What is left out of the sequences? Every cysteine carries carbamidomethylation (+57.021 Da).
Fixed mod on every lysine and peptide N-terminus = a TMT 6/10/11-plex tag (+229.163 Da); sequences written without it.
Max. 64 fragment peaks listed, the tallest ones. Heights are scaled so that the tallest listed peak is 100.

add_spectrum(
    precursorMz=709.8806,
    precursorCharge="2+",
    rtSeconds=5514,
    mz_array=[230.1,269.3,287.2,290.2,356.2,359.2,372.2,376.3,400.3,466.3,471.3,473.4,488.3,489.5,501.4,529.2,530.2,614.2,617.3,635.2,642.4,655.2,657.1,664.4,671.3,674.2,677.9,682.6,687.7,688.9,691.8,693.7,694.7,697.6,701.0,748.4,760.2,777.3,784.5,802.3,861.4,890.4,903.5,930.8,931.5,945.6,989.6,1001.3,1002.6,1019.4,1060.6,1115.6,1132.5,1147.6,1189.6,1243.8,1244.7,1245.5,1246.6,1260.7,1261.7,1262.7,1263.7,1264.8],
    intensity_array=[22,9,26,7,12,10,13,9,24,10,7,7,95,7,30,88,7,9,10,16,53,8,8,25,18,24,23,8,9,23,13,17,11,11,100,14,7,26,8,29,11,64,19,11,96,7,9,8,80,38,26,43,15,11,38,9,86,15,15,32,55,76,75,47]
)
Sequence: GLEICEAIER
Confidence in the match: 99%
PTMs: only the fixed ones; Formula: C57[13C]4H104N15[15N]O20S; Monoisotopic mass: 1417.7438 Da; Explained intensity: 56%; Source protein: polynucleotide adenylyltransferase (PAPYR_54, A0ABQ8UXM0); Measured neutral mass: 1417.747 Da; Order taken from the database: none
Matched peaks: 488.3: y4, 617.3: y5, 777.3: y6, 890.4: y7, 1019.4: y8, 1132.5: y9, 287.2: b1, 400.3: b2, 529.2: b3, 642.4: b4, 802.3: b5, 931.5: b6, 1002.6: b7, 1115.6: b8, 1244.7: b9, 471.3: y4-NH3, 760.2: y6-NH3, 372.2: a2, 501.4: a3, 903.5: a6, 701.0: p-H2O(2+), 489.5: y4+i, 530.2: b3+i, 1245.5: b9+i

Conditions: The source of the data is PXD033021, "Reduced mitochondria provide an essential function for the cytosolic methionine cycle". The sample is from Paratrimastix pyriformis. Sample details: material: cells; tmt channels: differential centrifugation subcellular fractions (LOPIT). Enzyme used for proteolysis: trypsin. Fragmentation: CID; instrument: Orbitrap Fusion. The fragment scans are low resolution (about ±0.5 m/z).